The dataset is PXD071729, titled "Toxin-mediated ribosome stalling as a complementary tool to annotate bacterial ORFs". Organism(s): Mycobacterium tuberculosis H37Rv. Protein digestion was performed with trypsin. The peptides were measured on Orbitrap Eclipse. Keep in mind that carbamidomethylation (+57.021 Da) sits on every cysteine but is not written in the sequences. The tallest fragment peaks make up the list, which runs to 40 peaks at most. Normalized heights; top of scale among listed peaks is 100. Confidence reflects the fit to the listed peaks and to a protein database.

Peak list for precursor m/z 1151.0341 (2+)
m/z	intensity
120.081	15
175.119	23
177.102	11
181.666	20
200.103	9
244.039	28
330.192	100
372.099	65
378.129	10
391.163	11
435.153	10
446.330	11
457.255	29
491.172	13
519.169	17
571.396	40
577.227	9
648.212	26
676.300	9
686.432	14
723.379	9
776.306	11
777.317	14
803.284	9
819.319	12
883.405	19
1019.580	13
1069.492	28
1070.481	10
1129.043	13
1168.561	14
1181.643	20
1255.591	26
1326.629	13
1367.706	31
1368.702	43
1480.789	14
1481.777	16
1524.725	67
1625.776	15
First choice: AAGFDDVTPTASVWCFATASAR, 99%
Modifications: only the fixed ones | Elemental formula: C101H149N27O33S | Mass error: +0.2 ppm | Share of listed intensity explained: 33% | Cleavages seen: 11 of 21 | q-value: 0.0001 | Protein: Methyltransferase domain-containing protein (Rv0839, I6X9X6) | Location: 189-210 | Taxon: Mycobacterium tuberculosis | Observed mass: 2300.054 Da | Residues the ladder does not order: A1-G3, F4-D6, P9-T10, F16-A21
Fragment assignments: 175.119 is y1, 723.379 is y7, 883.405 is y8, 1069.492 is y9, 1168.561 is y10, 1255.591 is y11, 1326.629 is y12, 1524.725 is y14, 1625.776 is y15, 200.103 is b3, 577.227 is b6, 676.300 is b7, 378.129 is int FDD, 391.163 is int AGFD, 435.153 is int GFDD, 120.081 is imm(F)